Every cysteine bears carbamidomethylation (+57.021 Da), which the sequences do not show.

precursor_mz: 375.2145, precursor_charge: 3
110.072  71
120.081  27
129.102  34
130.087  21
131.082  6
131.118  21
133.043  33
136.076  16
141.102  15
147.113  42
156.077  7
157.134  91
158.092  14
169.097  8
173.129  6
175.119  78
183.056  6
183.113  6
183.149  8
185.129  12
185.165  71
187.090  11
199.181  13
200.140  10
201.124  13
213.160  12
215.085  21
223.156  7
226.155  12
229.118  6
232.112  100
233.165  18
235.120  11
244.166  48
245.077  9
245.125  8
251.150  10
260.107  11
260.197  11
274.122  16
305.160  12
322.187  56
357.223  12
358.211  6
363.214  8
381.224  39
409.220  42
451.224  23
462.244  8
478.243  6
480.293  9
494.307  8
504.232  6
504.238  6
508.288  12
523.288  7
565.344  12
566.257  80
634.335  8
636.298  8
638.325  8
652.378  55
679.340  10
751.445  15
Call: VLCVSALHPK [firm]
Modifications: only the fixed ones
Molecular formula: C50H86N14O13S
Theoretical neutral mass: 1122.6220 Da
Precursor error: -0.2 ppm
Backbone bonds with an ion: 8 of 9
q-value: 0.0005
Observed mass: 1122.622 Da
Ions assigned: 147.11 -> y1 | 244.17 -> y2 | 381.22 -> y3 | 494.31 -> y4 | 565.34 -> y5 | 652.38 -> y6 | 751.45 -> y7 | 213.16 -> b2 | 129.10 -> y1-H2O | 130.09 -> y1-NH3 | 226.16 -> y2-H2O | 363.21 -> y3-H2O | 185.17 -> a2 | 322.19 -> int. ALH | 409.22 -> int. SALH | 110.07 -> Imm-H | 133.04 -> Imm-C(cam)

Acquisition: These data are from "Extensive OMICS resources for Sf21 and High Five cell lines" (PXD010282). Species in the dataset: Spodoptera frugiperda and Trichoplusia ni. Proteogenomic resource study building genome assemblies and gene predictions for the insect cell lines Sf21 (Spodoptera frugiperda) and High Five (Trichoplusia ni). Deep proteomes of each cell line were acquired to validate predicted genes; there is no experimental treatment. Recorded for this sample: strain: Sf21; material: cells; extract: tryptic peptides, high pH reversed-phase prefractionated; method: MaxQuant Andromeda peak list, HCD FTMS. Cleavage enzyme: trypsin. Charge deconvolution was applied to those fragments whose charge was readable.